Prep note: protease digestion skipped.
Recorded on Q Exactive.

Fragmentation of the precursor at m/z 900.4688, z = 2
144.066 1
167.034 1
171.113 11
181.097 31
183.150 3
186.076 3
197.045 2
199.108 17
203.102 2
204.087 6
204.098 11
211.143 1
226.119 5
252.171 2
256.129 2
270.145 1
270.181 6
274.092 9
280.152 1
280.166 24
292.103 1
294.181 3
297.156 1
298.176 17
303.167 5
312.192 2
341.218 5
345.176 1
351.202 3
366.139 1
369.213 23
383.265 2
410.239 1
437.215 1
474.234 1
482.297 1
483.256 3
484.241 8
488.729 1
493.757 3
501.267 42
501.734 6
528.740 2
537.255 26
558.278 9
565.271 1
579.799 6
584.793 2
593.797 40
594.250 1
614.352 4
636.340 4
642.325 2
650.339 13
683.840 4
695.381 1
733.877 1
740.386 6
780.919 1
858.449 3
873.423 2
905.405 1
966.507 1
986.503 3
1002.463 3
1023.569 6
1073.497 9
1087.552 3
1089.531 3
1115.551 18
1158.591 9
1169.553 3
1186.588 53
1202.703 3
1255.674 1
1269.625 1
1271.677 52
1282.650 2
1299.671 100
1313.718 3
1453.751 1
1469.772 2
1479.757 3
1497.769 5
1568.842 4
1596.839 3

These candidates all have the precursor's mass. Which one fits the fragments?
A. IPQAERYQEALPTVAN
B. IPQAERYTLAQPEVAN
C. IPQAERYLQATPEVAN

A

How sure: high, 99%
Ions assigned:
- 171.11: internal VA
- 181.10: internal PT-H2O
- 183.15: a2
- 199.11: internal PT
- 204.10: y2
- 211.14: b2
- 226.12: internal PQ
- 280.17: internal PTV-H2O
- 294.18: internal LPT-H2O
- 297.16: internal PQA
- 298.18: internal PTV
- 303.17: y3
- 312.19: internal LPT
- 369.21: internal PTVA
- 410.24: b4
- 483.26: y5-H2O
- 484.24: y5-NH3
- 493.76: b8²⁺
- 501.27: y5
- 558.28: b9²⁺
- 584.79: b10-H2O²⁺
- 593.80: b10²⁺
- 614.35: y6
- 650.34: b11²⁺
- 695.38: b6
- 740.39: b13-H2O²⁺
- 858.45: b7
- 986.50: b8
- 1087.55: y10-H2O
- 1115.55: b9
- 1158.59: a10
- 1169.55: b10-NH3
- 1186.59: b10
- 1271.68: a11
- 1282.65: b11-NH3
- 1299.67: b11
- 1469.77: a13
- 1479.76: b13-H2O
- 1497.77: b13
- 1568.84: a14
- 1596.84: b14